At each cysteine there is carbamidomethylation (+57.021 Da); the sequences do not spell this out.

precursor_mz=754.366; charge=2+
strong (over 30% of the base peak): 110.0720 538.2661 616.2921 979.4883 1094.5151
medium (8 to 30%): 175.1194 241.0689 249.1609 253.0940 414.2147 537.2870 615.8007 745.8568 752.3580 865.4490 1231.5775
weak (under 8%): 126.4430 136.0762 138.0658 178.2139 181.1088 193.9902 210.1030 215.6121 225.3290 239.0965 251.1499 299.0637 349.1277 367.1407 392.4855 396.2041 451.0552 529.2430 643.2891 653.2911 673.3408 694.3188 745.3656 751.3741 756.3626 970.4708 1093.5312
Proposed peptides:
- YLHDNIVDYAQ[+0.9840]R, 99%
Formula: C67H98N18O22 | Matched intensity: 83% | Backbone bonds with an ion: 8 of 11 | Organism: Homo sapiens | Measured neutral mass: 1506.717 Da
Peaks accounted for: 110.0720: Imm-H, 136.0762: Imm-Y, 175.1194: y1, 249.1609: a2, 251.1499: internal-LH, 253.0940: internal-HD, 367.1407: internal-HDN, 396.2041: b3-H2O, 414.2147: b3, 529.2430: b4, 538.2661: y4, 616.2921: y10^2, 643.2891: b5, 653.2911: y5, 745.3656: precursor-H2O^2, 745.8568: precursor-NH3^2, 752.3580: y6, 756.3626: b6, 865.4490: y7, 970.4708: b8, 979.4883: y8, 1094.5151: y9, 1231.5775: y10

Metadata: Sample origin: Homo sapiens. The protein sample was treated with trypsin for digestion. Ion dissociation was performed by HCD.